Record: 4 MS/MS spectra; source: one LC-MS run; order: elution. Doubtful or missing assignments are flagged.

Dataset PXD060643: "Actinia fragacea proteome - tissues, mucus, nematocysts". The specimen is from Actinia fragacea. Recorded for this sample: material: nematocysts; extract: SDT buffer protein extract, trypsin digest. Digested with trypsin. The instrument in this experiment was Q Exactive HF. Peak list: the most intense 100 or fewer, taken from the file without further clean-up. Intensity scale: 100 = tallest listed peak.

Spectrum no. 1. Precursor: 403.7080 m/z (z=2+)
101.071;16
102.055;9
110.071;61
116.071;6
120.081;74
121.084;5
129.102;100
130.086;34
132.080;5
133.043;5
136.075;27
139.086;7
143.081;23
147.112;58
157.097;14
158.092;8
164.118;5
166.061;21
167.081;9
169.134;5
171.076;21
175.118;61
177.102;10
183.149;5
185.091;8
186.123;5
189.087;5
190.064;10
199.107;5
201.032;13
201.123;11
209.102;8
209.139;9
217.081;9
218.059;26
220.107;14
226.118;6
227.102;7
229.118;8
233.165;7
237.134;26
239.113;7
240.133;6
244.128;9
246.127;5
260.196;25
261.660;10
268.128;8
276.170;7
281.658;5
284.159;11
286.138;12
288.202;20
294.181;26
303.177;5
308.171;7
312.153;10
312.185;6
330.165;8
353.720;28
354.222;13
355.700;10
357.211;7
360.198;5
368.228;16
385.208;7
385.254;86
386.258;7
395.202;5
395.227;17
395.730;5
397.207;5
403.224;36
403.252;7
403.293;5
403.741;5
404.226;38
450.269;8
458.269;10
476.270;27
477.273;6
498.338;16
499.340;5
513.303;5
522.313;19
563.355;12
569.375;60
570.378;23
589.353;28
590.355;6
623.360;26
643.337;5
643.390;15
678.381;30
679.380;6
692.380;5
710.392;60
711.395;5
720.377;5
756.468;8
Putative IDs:
1. GC(cam)ISELK 0.35
Peaks accounted for: 102.055 Imm-E | 129.102 y(1)-H2O | 130.086 y(1)-NH3 | 133.043 Imm-C(cam) | 147.112 y(1) | 190.064 a(2) | 218.059 b(2) | 260.196 y(2) | 476.270 y(4) | 477.273 y(4) isotope | 589.353 y(5) | 590.355 y(5) isotope
Further peaks fit a co-eluting peptide: VHAIPLR, charge 2, m/z 403.26; its peaks: 175.118 y(1) | 237.134 b(2) | 288.202 y(2) | 308.171 b(3) | 385.254 y(3) | 498.338 y(4) | 569.375 y(5)

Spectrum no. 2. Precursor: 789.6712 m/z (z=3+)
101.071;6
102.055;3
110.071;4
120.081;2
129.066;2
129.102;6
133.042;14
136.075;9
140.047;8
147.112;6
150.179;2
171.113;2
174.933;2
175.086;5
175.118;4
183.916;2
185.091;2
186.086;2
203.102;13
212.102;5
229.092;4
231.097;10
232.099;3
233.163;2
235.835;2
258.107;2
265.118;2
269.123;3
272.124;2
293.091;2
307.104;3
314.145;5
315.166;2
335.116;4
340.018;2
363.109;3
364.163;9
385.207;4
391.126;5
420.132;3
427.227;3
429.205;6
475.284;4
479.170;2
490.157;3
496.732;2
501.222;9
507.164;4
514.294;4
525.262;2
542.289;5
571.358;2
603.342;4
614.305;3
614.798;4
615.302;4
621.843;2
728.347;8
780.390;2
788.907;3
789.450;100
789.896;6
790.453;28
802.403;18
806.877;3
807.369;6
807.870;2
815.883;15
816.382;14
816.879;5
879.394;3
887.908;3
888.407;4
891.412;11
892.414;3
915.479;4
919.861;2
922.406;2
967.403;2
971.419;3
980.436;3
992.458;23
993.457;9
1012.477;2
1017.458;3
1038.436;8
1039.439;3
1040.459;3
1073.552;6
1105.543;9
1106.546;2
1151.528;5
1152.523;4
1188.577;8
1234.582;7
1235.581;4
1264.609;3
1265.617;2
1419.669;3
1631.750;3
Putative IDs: not identified

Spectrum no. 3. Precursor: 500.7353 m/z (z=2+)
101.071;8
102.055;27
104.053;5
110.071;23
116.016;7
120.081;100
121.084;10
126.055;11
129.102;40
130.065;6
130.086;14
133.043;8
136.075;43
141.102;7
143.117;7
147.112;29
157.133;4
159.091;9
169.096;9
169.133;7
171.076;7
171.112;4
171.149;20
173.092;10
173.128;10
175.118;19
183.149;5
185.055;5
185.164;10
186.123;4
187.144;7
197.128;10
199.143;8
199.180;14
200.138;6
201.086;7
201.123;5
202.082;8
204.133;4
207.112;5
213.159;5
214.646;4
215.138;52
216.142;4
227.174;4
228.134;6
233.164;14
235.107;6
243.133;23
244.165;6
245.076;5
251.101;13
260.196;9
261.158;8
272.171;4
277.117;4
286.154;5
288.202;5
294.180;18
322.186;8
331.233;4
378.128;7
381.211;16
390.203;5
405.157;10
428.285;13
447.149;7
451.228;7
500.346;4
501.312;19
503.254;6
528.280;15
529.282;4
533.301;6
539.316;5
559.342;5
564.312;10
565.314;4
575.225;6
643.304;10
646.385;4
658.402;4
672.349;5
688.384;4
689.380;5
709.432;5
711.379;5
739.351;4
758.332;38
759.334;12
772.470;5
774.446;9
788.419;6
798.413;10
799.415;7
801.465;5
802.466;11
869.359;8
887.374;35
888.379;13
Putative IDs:
1. IEDFDFSK 0.80
Peaks accounted for: 102.055 Imm-E | 120.081 Imm-F | 121.084 Imm-F isotope | 129.102 y(1)-H2O | 130.086 y(1)-NH3 | 147.112 y(1) | 215.138 a(2) | 216.142 a(2) isotope | 243.133 b(2) | 378.128 int(DFD) | 381.211 y(3) | 643.304 y(5) | 758.332 y(6) | 759.334 y(6) isotope | 869.359 y(7)-H2O | 887.374 y(7) | 888.379 y(7) isotope

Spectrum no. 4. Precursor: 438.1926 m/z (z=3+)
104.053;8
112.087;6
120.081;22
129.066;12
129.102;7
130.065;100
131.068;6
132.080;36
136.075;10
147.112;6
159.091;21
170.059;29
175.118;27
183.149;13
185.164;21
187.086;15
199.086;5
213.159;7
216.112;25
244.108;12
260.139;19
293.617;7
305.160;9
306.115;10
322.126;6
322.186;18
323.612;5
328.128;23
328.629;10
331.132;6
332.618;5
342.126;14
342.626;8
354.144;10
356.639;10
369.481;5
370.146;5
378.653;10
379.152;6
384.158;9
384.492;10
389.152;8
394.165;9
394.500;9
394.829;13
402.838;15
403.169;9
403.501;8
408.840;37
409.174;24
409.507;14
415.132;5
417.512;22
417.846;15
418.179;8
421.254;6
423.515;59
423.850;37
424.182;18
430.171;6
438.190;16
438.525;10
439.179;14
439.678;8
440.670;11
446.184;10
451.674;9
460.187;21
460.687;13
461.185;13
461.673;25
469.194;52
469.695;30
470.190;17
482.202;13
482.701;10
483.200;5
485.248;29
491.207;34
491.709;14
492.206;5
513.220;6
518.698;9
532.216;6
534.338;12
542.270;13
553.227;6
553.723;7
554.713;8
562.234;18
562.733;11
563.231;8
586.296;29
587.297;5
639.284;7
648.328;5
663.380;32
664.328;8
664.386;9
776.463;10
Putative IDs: unidentified